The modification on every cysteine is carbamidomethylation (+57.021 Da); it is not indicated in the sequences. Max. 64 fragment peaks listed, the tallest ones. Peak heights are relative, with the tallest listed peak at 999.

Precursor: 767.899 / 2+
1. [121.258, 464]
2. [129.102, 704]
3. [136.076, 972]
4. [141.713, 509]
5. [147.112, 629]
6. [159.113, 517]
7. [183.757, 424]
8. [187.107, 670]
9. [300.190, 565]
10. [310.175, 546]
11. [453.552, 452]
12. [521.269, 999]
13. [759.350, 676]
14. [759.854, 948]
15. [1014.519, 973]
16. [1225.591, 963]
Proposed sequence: SVLIDRDQSPNYK - 90%
Formula: C66H107N19O23
Bond coverage: 5 of 12
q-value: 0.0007
Protein: 3-hydroxyisobutyryl-CoA hydrolase (BATR1942_02830, A0ABN3Z7M7)
Location: 317-329
Order taken from the database: S1-V2, I4-S9, P10-N11
Peak annotations:
| m/z | ion |
|---|---|
| 129.102 | y1-18 |
| 136.076 | immonium Y |
| 147.112 | y1 |
| 159.113 | a2 |
| 187.107 | b2 |
| 300.190 | b3 |
| 310.175 | y2 |
| 521.269 | y4 |
| 1014.519 | b9 |

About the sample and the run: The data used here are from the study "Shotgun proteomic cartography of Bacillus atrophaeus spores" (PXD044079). Organism: Bacillus atrophaeus ATCC 9372. Peptides were generated by digestion with trypsin. Instrument used: Q Exactive HF.